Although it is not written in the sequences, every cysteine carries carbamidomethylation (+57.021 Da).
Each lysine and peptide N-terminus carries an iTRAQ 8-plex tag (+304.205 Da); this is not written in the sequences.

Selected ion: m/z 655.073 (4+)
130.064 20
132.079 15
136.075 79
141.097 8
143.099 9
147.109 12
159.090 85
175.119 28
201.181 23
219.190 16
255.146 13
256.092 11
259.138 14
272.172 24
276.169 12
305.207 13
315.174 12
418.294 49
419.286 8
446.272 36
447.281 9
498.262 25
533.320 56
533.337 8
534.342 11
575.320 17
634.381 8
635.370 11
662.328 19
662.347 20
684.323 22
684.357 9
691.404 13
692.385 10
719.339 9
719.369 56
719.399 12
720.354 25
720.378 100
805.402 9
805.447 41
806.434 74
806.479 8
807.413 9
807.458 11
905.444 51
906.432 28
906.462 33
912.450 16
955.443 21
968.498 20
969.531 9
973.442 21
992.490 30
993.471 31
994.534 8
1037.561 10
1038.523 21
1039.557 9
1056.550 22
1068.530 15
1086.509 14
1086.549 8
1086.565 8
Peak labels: 175.12 [y1] | 272.17 [y2] | 498.26 [y4] | 684.32 [y6] | 912.45 [y8] | 973.44 [b6] | 1086.55 [b7] | 255.15 [y2-NH3] | 955.44 [b6-H2O] | 1068.53 [b7-H2O] | 136.08 [immonium Y]
Shortlist:
- HEEADSLYVEEVDIGEPEPR [good, 90%]
Mods: only the fixed ones
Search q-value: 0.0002
Protein: tRNA-binding domain-containing protein (Ahy_A03g015991, A0A445E205)
Position in protein: 123-142
Organism: Arachis hypogaea
Stretches of unproven order: H1-S6, Y8-V12, D13-I14, G15-E16, P17-E18
Looks chimeric with: LDTGNYSWGSEAVTR/3 at m/z 653.99, with 446.27 [y4] | 533.32 [b2] | 662.35 [y6] | 719.37 [y7] | 905.44 [y8] | 968.50 [b6]

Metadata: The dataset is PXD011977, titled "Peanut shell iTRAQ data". Species: Arachis hypogaea. Sample details: run type: fraction series; material: shell; extract: high-pH reversed-phase peptide fraction; itraq channels: mixed treatment conditions. Protease used: trypsin. Data acquired on TripleTOF 5600.